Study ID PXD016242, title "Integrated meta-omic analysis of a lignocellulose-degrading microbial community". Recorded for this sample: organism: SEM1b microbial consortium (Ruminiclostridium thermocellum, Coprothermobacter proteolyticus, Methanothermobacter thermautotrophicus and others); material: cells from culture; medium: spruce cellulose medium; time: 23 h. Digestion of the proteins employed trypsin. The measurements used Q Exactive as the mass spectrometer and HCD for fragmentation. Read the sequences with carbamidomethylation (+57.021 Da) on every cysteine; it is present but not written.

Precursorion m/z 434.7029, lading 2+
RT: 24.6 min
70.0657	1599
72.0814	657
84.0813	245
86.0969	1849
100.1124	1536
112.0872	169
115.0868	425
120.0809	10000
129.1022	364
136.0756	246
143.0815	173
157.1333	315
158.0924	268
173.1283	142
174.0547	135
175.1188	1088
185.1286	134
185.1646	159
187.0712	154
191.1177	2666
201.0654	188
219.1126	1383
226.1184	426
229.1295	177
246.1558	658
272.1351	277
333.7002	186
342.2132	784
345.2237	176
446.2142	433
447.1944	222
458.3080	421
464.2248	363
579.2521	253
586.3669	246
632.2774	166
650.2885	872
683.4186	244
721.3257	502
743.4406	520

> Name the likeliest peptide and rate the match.
FAADW(diox)AR [very likely, 90%]

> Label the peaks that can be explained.
175.1188,y1
246.1558,y2
464.2248,y3
579.2521,y4
650.2885,y5
721.3257,y6
219.1126,b2
158.0924,y1-NH3
229.1295,y2-NH3
446.2142,y3-H2O
447.1944,y3-NH3
632.2774,y5-H2O
191.1177,a2
115.0868,int(AA-CO)
143.0815,int(AA)
187.0712,int(AD)
112.0872,immonium R-NH3
120.0809,immonium F

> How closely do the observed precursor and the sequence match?
The m/z should be 434.7010 in theory, so the error is +4.3 ppm.